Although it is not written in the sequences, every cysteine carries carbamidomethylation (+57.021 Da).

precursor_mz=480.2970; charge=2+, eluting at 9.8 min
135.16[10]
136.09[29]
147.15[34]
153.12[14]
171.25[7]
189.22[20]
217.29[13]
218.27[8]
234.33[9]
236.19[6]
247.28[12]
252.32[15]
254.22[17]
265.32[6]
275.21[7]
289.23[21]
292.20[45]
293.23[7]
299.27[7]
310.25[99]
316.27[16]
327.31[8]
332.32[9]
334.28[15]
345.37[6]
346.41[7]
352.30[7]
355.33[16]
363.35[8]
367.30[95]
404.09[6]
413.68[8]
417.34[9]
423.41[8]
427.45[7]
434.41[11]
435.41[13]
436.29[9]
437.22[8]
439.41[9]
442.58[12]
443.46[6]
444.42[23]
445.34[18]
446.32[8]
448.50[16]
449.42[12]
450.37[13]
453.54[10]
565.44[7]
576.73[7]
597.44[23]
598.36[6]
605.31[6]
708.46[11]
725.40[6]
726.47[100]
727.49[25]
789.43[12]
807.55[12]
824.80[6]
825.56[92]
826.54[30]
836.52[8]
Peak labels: 153.12 y1 +K[Label:13C(6)] | 254.22 y2 +T | 355.33 y3 +T | 597.44 y5 +EL | 299.27 y5++ | 726.47 y6 +E | 825.56 y7 +V | 234.33 b2 +K[Label:13C(6)]V | 363.35 b3 +E | 605.31 b5 +EL | 807.55 b7 +TT | 135.16 y1-H2O | 236.19 y2-H2O | 450.37 y4-H2O | 708.46 y6-H2O | 217.29 b2-NH3 | 345.37 b3-H2O | 346.41 b3-NH3 | 789.43 b7-H2O | 598.36 y5 M+1 | 727.49 y6 M+1 | 826.54 y7 M+1
Peptide matches:
1) K[Label:13C(6)]VEELTTK[Label:13C(6)] 0.90
PTMs: a heavy SILAC label on K1 and a heavy SILAC label on K8
Theoretical neutral mass: 958.5738 Da
Bonds covered: 6 of 7
Protein: ATP-dependent RNA helicase eIF4A (TIF1, P10081)
Position in protein: 272-279
Precursor neutral mass: 958.579 Da

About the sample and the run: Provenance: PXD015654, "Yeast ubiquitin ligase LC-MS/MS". Organism: Saccharomyces cerevisiae. The sample: material: cells; medium: synthetic complete medium (SILAC light/heavy); time: early logarithmic phase. Protease for the digest: trypsin. Precursors were fragmented using CID; instrument: LTQ Orbitrap Velos. MS2 resolution: low (0.5 m/z tolerance).